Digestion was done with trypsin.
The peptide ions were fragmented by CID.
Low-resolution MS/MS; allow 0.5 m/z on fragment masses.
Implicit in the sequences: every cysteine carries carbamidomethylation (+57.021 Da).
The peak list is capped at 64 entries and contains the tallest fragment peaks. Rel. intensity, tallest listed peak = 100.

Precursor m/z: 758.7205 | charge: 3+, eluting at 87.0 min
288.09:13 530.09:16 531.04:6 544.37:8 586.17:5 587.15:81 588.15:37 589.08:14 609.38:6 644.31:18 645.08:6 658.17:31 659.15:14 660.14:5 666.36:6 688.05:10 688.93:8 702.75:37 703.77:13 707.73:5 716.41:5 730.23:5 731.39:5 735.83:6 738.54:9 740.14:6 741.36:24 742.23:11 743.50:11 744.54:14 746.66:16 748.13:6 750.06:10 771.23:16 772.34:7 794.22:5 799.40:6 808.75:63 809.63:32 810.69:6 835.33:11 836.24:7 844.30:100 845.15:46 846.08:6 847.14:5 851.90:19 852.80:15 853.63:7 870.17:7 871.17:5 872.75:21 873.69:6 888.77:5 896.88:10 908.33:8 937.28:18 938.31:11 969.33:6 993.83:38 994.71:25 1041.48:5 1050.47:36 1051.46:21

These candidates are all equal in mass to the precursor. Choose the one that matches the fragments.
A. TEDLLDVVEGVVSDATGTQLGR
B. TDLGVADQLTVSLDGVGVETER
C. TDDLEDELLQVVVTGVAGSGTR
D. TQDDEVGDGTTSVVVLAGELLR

D, peptide TQDDEVGDGTTSVVVLAGELLR. Series b and y, matched ions: 5 for A, 1 for B, 1 for C and 12 for D.

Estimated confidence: very high, 99%
Peaks accounted for: 288.09 (y2+) | 530.09 (y4+) | 531.04 (y4+ isotope) | 587.15 (y5+) | 588.15 (y5+ isotope) | 644.31 (b13-H2O++) | 658.17 (y6+) | 659.15 (y6+ isotope) | 688.05 (b6+) | 702.75 (b14++) | 707.73 (y14++) | 771.23 (y7+) | 772.34 (y7+ isotope) | 808.75 (b16++) | 835.33 (b17-H2O++) | 844.30 (b17++) | 872.75 (b18++) | 908.33 (y18++) | 937.28 (b19++) | 969.33 (y9+) | 993.83 (b20++) | 1041.48 (b21-H2O++) | 1050.47 (b21++)